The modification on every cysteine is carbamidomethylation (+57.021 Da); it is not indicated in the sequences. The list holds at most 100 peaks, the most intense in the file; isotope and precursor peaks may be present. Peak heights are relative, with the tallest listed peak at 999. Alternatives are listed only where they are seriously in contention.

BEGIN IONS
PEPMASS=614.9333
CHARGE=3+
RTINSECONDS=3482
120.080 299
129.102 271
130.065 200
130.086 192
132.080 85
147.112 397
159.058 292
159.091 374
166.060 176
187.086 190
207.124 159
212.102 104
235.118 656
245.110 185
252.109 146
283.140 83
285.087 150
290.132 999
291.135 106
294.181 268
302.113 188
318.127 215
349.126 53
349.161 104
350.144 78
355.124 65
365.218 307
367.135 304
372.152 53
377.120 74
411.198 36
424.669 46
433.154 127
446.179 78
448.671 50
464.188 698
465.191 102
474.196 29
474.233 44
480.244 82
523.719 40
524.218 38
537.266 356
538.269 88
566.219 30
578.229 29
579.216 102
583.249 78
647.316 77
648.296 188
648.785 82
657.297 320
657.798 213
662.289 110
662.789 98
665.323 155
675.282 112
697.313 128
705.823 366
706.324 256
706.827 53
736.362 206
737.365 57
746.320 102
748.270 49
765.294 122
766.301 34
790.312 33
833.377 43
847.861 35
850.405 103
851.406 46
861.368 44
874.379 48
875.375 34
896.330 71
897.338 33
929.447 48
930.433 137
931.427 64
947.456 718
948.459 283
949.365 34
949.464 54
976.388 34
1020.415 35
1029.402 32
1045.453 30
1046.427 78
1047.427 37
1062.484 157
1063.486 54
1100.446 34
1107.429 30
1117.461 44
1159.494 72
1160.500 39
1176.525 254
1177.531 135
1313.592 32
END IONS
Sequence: MWDPHNDPNAQGDAFK
How sure: 99%
Other candidates: -
Monoisotopic mass: 1841.7791 Da
Precursor mass error: -0.6 ppm
Cleavages seen: 14 of 15
Measured neutral mass: 1841.778 Da
Residues the ladder does not order: M1-W2
Fragment ions:
147.112  y(1)
294.181  y(2)
365.218  y(3)
480.244  y(4)
537.266  y(5)
665.323  y(6)
736.362  y(7)
850.405  y(8)
947.456  y(9)
474.233  y(9)^2
1062.484  y(10)
1176.525  y(11)
1313.592  y(12)
657.297  y(12)^2
705.823  y(13)^2
318.127  b(2)
433.154  b(3)
896.330  b(7)
448.671  b(7)^2
1107.429  b(9)
129.102  y(1)-H2O
130.086  y(1)-NH3
647.316  y(6)-H2O
648.296  y(6)-NH3
833.377  y(8)-NH3
929.447  y(9)-H2O
930.433  y(9)-NH3
1045.453  y(10)-NH3
1159.494  y(11)-NH3
648.785  y(12)-NH3^2
697.313  y(13)-NH3^2
847.861  y(15)-NH3^2
290.132  a(2)
207.124  internal PH-CO
212.102  internal PN
235.118  internal PH
252.109  internal HN
283.140  internal PNA
302.113  internal WD
349.161  internal PHN
350.144  internal DPH
367.135  internal HND
372.152  internal AQGD
411.198  internal PNAQ
464.188  internal DPHN
583.249  internal PNAQGD
675.282  internal PHNDPN
120.080  immonium F
159.091  immonium W
291.135  a(2) iso1
465.191  internal DPHN iso1
538.269  y(5) iso1
657.798  y(12)^2 iso1
706.324  y(13)^2 iso1
706.827  y(13)^2 iso2
737.365  y(7) iso1
851.406  y(8) iso1
897.338  b(7) iso1
948.459  y(9) iso1
949.464  y(9) iso2
1063.486  y(10) iso1
1160.500  y(11)-NH3 iso1
1177.531  y(11) iso1

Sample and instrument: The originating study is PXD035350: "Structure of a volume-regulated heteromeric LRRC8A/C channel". Species listed for the study: Homo sapiens and Mus musculus. Proteins were proteolysed with trypsin. The mass spectrometer used for acquisition was Orbitrap Exploris 480.